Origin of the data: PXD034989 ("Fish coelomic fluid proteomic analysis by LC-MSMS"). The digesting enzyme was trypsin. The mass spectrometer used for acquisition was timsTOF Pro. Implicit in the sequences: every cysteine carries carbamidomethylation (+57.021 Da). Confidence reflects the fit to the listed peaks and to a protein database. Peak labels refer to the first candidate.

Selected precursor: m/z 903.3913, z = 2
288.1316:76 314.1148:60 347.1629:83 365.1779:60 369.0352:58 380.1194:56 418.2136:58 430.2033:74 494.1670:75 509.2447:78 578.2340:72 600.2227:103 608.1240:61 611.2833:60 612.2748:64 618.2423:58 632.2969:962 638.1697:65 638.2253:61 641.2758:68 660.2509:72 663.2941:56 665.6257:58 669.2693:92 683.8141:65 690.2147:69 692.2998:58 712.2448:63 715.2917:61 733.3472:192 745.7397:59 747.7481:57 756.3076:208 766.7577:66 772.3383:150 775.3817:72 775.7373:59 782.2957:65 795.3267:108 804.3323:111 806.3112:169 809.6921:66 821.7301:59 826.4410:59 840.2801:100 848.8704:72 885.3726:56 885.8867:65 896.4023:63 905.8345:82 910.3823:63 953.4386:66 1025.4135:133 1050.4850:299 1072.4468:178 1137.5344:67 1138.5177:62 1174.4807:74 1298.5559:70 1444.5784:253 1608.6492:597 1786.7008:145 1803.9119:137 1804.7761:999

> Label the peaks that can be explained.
{"632.2969": "y6", "733.3472": "y7 +T", "896.4023": "y8 +Y", "953.4386": "y9 +G", "1050.4850": "y10 +P", "1137.5344": "y11 +S", "1444.5784": "y13 +M[+15.9949]C", "804.3323": "y14^2 +Y", "509.2447": "b4", "669.2693": "b5 +C", "756.3076": "b6 +S", "910.3823": "b8 +PG", "1174.4807": "b10 +YT", "430.2033": "y4-18", "795.3267": "y14-18^2", "641.2758": "a5"}

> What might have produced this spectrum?
VVYM[+15.9949]CSPGYTPSEGSR
Confidence in the match: 99%
Close rivals: none in contention

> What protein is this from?
Complement receptor type 1-like (LOC113065832, A0A6P6M9C4, Carassius auratus), residues 54 to 69.